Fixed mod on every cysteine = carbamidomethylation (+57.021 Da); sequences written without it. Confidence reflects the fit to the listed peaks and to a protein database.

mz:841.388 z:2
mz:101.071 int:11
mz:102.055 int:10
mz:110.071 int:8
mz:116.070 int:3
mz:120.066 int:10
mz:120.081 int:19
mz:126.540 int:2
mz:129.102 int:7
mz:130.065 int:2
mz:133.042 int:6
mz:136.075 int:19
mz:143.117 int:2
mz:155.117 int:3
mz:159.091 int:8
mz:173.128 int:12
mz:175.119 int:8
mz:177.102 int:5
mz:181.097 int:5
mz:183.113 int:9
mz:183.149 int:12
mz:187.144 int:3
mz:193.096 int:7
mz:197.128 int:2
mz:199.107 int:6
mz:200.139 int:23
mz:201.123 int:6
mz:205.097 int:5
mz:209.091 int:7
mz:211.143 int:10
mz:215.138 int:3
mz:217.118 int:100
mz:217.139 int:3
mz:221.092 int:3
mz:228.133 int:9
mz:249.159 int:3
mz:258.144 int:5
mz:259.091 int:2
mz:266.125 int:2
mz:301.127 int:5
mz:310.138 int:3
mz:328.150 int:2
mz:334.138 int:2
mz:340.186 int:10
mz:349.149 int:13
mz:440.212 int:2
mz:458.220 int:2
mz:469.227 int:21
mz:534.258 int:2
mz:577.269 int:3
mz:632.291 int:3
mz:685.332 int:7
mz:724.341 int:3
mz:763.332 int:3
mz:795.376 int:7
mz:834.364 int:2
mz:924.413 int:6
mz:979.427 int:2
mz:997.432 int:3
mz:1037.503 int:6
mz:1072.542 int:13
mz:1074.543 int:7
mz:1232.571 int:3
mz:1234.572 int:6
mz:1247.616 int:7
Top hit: SIGFEWNYPLEEPT
How sure: almost certain
Mods: none
Elemental formula: C79H108N16O25
Calculated monoisotopic mass: 1680.7672 Da
Protein match: Pancreatic adenocarcinoma up-regulated factor (ZG16B, Q96DA0)
Protein positions: 142-155
Species: Homo sapiens
What each peak is:
  102.055 y(1)-H2O
  120.066 y(1)
  120.081 Imm-F
  136.075 Imm-Y
  159.091 Imm-W
  173.128 a(2)
  177.102 int GF-CO
  183.113 b(2)-H2O
  183.149 int PL-CO
  199.107 y(2)-H2O
  201.123 b(2)
  205.097 int GF
  211.143 int PL
  217.118 y(2)
  258.144 b(3)
  259.091 int EE
  301.127 int WN
  328.150 y(3)-H2O
  334.138 int GFE
  340.186 int PLE
  469.227 int PLEE
  534.258 b(5)
  685.332 y(6)
  834.364 b(7)
  979.427 b(8)-H2O
  997.432 b(8)

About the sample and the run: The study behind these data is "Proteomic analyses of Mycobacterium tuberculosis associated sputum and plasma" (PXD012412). The study's record names Mycobacterium tuberculosis and Homo sapiens. Recorded for this sample: extract: FASP tryptic digest. The protein sample was treated with trypsin for digestion. Mass spectrometer: Q Exactive. Fragmentation method: HCD.